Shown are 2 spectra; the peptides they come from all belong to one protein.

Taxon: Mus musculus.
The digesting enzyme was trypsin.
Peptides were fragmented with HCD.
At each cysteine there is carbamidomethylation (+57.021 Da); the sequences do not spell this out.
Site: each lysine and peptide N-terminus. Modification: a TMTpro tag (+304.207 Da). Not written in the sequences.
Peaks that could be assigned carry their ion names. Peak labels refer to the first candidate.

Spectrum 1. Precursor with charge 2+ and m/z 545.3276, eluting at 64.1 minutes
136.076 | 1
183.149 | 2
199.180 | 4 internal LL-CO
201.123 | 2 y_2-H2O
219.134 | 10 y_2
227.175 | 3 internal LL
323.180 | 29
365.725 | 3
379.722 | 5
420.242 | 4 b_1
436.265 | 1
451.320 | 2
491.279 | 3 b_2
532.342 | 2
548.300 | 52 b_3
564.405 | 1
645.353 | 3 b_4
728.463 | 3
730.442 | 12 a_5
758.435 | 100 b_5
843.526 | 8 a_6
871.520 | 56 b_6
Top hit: DAGPLLIS - 0.99

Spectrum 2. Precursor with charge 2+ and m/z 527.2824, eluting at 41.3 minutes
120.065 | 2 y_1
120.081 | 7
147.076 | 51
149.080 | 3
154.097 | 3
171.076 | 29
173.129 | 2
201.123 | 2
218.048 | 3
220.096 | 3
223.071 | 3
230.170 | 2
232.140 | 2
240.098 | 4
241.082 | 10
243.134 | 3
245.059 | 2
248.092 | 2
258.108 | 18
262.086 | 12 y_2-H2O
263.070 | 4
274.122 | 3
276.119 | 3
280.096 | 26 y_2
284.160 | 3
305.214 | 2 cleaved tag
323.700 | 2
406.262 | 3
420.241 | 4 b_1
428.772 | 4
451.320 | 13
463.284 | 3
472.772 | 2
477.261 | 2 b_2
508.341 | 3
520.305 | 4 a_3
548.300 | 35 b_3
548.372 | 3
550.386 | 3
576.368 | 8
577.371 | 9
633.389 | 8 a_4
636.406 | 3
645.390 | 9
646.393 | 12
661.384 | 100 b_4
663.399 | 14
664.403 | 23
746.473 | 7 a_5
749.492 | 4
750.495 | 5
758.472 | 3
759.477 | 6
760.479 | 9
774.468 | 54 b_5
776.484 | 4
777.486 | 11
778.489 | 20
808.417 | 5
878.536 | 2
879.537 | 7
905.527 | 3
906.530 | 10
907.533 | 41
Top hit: DGALICT - 0.98

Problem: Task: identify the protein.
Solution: Coronin-1A (Coro1a, O89053).

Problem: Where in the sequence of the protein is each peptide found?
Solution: DGALICT (187-193), DAGPLLIS (384-391).

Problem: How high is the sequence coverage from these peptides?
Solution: 15 of its 461 residues (3%).